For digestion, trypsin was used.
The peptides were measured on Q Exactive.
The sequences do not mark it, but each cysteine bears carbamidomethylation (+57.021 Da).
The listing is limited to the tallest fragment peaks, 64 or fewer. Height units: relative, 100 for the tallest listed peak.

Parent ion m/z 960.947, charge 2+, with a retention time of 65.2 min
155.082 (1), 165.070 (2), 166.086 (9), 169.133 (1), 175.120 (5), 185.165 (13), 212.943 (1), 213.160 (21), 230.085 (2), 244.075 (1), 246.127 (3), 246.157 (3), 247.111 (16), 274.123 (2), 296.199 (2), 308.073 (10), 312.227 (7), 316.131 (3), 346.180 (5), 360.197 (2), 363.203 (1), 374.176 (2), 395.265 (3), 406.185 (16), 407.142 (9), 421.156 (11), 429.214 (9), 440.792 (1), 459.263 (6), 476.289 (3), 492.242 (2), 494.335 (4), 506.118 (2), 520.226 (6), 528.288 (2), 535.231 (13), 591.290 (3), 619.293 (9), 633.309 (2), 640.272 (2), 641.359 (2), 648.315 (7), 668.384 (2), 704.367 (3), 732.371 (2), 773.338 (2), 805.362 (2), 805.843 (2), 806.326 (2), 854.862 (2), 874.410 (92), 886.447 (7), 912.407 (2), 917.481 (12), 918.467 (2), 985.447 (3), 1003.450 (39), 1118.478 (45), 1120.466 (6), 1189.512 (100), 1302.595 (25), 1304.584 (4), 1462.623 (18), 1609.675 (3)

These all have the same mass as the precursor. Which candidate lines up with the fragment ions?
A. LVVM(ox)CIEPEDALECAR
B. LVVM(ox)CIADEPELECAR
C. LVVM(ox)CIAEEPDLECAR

Candidate B: LVVM(ox)CIADEPELECAR. The b and y ions that match come to 15 for A, 18 for B and 16 for C.

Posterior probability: 99%
Assigned peaks: 175.12 y1; 185.17 a2; 213.16 b2; 246.13 CI-CO internal; 246.16 y2; 247.11 VM(ox) internal; 274.12 CI internal; 308.07 M(ox)C internal; 312.23 b3; 346.18 VVM(ox) internal; 395.27 b4-CH4SO; 406.19 y3; 407.14 VM(ox)C internal; 421.16 M(ox)CI internal; 459.26 b4; 520.23 VM(ox)CI internal; 535.23 y4; 619.29 b5; 648.32 y5; 668.38 b6-CH4SO; 732.37 b6; 854.86 y14++; 874.41 y7; 985.45 y8-H2O; 1003.45 y8; 1118.48 y9; 1189.51 y10; 1302.60 y11; 1462.62 y12; 1609.68 y13